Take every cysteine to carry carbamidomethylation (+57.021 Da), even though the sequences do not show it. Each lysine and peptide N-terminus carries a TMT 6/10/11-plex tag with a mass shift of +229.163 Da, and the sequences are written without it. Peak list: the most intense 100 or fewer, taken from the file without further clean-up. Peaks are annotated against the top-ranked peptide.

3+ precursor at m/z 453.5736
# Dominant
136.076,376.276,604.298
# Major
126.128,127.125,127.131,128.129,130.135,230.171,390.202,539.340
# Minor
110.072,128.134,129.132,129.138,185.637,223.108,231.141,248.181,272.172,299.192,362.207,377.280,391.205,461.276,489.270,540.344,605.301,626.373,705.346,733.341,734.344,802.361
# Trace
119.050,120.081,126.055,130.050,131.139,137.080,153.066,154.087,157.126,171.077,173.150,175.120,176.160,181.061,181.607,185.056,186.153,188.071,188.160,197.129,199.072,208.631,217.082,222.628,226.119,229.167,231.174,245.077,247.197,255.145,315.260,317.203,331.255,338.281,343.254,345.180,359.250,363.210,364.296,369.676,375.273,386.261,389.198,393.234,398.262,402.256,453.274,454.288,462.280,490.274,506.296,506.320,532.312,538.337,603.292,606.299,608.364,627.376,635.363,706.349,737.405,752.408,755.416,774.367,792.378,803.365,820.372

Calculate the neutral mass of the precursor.
1357.699 Da, calculated as (m/z − 1.00728) × 3.

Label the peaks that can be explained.
- y1 +K, 376.276
- y2 +Y, 539.340
- y3 +S, 626.373
- y4 +E, 755.416
- b1 +C, 390.202
- b2 +V, 489.270
- b3 +N[Deamidated], 604.298
- b4 +E, 733.341
- b5 +S, 820.372
- y1-17, 359.250
- y3-18, 608.364
- y4-18, 737.405
- b5-18, 802.361
- a1, 362.207
- a2, 461.276
- a4, 705.346
- a5, 792.378
- int(ES-18), 199.072
- int(ES), 217.082
- int(N[Deamidated]E), 245.077
- imm Y, 136.076
- cleaved tag, 230.171
- reporter ion, 126.128
- reporter ion, 127.125
- reporter ion, 127.131
- reporter ion, 128.129
- reporter ion, 128.134
- reporter ion, 129.132
- reporter ion, 129.138
- reporter ion, 130.135
- reporter ion, 131.139
- imm Y M+1, 137.080
- cleaved tag M+1, 231.174
- a1 M+1, 363.210
- y1 M+1, 377.280
- b1 M+1, 391.205
- a2 M+1, 462.280
- b2 M+1, 490.274
- y2 M+1, 540.344
- b3 M+1, 605.301
- b3 M+2, 606.299
- y3 M+1, 627.376
- a4 M+1, 706.349
- b4 M+1, 734.344
- b5-18 M+1, 803.365

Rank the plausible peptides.
CVN[Deamidated]ESYK (99%)

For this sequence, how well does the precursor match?
The calculated m/z comes out at 453.5724, for an error of +2.7 ppm.

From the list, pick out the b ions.
b1, b2, b3, b4 and b5.